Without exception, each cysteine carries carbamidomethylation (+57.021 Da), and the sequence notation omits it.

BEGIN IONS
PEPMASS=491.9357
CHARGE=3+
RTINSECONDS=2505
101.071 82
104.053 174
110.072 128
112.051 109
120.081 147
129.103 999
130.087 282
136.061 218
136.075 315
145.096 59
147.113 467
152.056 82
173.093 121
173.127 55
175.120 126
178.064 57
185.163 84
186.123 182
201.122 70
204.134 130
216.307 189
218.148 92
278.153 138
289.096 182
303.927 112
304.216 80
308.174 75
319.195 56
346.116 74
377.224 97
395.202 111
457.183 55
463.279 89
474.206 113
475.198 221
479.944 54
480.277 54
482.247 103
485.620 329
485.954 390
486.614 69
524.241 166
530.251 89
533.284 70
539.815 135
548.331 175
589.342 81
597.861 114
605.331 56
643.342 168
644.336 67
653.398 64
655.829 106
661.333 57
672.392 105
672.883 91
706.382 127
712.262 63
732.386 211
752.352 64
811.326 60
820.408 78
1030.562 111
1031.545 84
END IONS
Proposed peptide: ASKDQLVAQDVTAK (prob. 0.99)
Elemental formula: C62H108N18O23; Calculated mass: 1472.7835 Da; Share of listed intensity explained: 31%; Backbone bonds with an ion: 7 of 13; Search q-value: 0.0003; Protein match: Coiled-coil domain-containing protein 186 (Ccdc186, Q8C9S4); Residues: 286-299; Residues the ladder does not order: A1-Q5, A8-Q9, D10-V11
Peaks accounted for:
* 147.113 = y1+
* 218.148 = y2+
* 319.195 = y3+
* 533.284 = y5+
* 732.386 = y7+
* 530.251 = b5+
* 643.342 = b6+
* 129.103 = y1-H2O+
* 130.087 = y1-NH3+
* 201.122 = y2-NH3+
* 644.336 = y6-NH3+
* 655.829 = b13-NH3++
* 101.071 = imm. Q

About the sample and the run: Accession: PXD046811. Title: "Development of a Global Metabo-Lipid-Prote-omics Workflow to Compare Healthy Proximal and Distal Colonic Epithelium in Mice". Species of origin: Mus musculus. The sample: genotype: wild type; health: healthy. The digestion used trypsin. Fragmentation: HCD; instrument: Q Exactive HF-X.